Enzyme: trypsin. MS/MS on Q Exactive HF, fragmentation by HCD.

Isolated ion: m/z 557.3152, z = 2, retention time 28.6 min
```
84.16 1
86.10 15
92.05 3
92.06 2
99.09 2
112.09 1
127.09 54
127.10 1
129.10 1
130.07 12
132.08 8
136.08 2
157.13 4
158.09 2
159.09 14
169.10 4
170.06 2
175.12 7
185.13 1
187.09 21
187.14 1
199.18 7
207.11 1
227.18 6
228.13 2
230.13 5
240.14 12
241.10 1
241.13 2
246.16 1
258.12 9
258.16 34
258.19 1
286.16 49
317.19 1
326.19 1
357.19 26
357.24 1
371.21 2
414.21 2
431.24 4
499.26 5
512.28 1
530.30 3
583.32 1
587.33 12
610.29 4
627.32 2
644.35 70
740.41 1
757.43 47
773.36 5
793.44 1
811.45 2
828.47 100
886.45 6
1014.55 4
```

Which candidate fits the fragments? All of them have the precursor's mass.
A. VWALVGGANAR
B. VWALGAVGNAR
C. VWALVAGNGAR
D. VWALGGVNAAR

D
b and y ions with a match: 9 for A, 9 for B, 9 for C and 12 for D.

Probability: 99%
Peak assignments: 86.10 immonium L/I; 112.09 immonium R-NH3; 157.13 int. AL-CO; 158.09 y(1)-NH3; 159.09 immonium W; 175.12 y(1); 185.13 int. AL; 228.13 int. LGG; 230.13 int. WA-CO; 246.16 y(2); 258.12 int. WA; 258.16 a(2); 286.16 b(2); 317.19 y(3); 357.19 b(3); 371.21 int. WAL; 414.21 y(4)-NH3; 431.24 y(4); 499.26 y(10)-NH3(2+); 530.30 y(5); 587.33 y(6); 627.32 y(7)-NH3; 644.35 y(7); 740.41 y(8)-NH3; 757.43 y(8); 811.45 y(9)-NH3; 828.47 y(9); 1014.55 y(10)